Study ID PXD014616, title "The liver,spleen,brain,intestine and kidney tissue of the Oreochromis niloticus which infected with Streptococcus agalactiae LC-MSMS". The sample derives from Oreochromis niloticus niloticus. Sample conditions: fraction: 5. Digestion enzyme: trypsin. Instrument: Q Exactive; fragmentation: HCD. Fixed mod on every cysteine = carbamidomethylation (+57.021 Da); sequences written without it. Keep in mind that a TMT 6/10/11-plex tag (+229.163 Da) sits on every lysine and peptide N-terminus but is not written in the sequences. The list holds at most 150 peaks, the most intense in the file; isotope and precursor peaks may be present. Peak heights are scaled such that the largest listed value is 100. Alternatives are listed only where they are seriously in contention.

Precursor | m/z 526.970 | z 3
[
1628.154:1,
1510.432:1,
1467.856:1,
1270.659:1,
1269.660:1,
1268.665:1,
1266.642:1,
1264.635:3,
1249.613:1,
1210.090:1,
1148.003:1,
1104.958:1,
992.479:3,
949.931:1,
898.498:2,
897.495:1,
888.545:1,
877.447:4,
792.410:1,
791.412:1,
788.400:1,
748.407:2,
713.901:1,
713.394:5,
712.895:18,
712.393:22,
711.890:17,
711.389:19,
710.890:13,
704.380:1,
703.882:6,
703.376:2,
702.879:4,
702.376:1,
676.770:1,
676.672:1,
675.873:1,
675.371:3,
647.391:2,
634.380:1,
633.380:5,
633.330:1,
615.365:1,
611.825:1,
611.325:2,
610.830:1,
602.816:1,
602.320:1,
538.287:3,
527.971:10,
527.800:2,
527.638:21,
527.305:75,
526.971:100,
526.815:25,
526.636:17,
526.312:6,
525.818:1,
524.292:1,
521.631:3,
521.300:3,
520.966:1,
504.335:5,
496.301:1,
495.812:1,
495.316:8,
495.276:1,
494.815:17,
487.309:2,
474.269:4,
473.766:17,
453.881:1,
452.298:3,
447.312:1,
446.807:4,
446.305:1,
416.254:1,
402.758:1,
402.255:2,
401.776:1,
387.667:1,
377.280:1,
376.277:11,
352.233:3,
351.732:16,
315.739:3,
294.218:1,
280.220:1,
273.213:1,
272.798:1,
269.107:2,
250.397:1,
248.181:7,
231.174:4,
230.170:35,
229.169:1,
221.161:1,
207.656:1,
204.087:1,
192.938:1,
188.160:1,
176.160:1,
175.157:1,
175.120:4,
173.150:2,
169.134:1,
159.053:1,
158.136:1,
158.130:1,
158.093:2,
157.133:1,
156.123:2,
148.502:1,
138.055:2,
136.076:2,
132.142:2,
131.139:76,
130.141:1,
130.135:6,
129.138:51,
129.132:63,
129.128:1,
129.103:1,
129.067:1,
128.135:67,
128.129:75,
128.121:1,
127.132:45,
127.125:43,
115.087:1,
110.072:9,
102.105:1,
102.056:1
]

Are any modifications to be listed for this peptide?
No.

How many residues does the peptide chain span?
7 residues.

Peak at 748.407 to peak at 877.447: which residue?
Here the gap is 129.040, a match for glutamate (E) with its residue mass of 129.043.

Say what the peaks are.
precursor^3+: 526.971
tag reporter: 131.139
precursor^3+ isotope: 527.305
tag reporter: 128.129
tag reporter: 128.135
tag reporter: 129.132
tag reporter: 129.138
tag reporter: 127.132
tag reporter: 127.125
intact tag: 230.170
precursor^3+ 2nd isotope: 527.638
b(4)^2+: 473.766
b(2)^2+: 351.732
y(1): 376.277
precursor^3+ 3rd isotope: 527.971
tag reporter: 130.135
y(3): 633.380
y(2): 504.335
b(4)^2+ isotope: 474.269
y(5): 877.447
intact tag isotope: 231.174
b(2)^2+ isotope: 352.233
b(5)^2+: 538.287
precursor-17^3+ isotope: 521.631
precursor-17^3+: 521.300
y(6): 992.479
y(2)-17: 487.309
tag reporter isotope: 132.142
y(4): 748.407
Imm-E: 102.056
tag reporter: 130.141
y(3)-18: 615.365
tag reporter: 128.121
y(1) isotope: 377.280
b(3)^2+: 416.254
y(3) isotope: 634.380
b(1)^2+: 294.218
precursor-18^3+: 520.966
tag reporter: 129.128
b(6)^2+: 602.320

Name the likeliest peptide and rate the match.
KDEDEQK (high)

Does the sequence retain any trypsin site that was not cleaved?
1, located after K1.